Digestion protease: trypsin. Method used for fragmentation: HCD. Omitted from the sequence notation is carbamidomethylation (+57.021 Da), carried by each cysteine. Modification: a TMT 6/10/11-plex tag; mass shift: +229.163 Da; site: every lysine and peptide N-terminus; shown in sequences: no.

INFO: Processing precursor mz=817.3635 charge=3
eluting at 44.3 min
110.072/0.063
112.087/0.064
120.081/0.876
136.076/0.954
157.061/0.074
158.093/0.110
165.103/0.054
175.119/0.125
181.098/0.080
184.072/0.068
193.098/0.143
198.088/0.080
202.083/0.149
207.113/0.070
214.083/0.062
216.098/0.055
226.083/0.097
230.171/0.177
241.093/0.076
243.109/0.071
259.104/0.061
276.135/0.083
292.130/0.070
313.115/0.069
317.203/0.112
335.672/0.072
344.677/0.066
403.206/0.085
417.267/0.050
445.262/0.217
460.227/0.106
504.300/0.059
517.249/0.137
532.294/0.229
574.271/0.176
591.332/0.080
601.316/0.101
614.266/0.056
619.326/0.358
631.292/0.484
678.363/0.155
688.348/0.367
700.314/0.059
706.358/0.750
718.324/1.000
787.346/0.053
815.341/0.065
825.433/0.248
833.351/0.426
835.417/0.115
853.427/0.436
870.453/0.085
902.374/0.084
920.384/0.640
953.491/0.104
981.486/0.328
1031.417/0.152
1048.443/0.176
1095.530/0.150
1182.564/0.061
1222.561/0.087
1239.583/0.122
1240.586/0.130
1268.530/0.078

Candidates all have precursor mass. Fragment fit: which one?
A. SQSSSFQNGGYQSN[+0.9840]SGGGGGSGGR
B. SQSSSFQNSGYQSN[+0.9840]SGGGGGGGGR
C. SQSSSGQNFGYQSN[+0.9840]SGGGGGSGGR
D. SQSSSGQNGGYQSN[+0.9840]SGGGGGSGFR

B, that is, SQSSSFQNSGYQSN[+0.9840]SGGGGGGGGR.

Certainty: confident, 99%
Annotated peaks: immonium R-NH3 = 112.087, immonium F = 120.081, immonium Y = 136.076, y1-NH3 = 158.093, y1 = 175.119, int(NS-H2O) = 184.072, int(QS-H2O) = 198.088, int(NS) = 202.083, int(QS) = 216.098, cleaved tag = 230.171, int(NSG-H2O) = 241.093, int(QN) = 243.109, int(NSG) = 259.104, int(FQ) = 276.135, int(YQ) = 292.130, b1 = 317.203, y5 = 403.206, a2 = 417.267, b2 = 445.262, y6 = 460.227, a3 = 504.300, y7 = 517.249, b3 = 532.294, y8 = 574.271, a4 = 591.332, b4-H2O = 601.316, y9-NH3 = 614.266, b4 = 619.326, y9 = 631.292, a5 = 678.363, b5-H2O = 688.348, y10-H2O = 700.314, b5 = 706.358, y10 = 718.324, y11-H2O = 815.341, a6 = 825.433, y11 = 833.351, b6-H2O = 835.417, b6 = 853.427, y12-H2O = 902.374, y12 = 920.384, a7 = 953.491, b7 = 981.486, y13-NH3 = 1031.417, y13 = 1048.443, b8 = 1095.530, b9 = 1182.564, b10-NH3 = 1222.561, b10 = 1239.583, b10 13C = 1240.586, y15 = 1268.530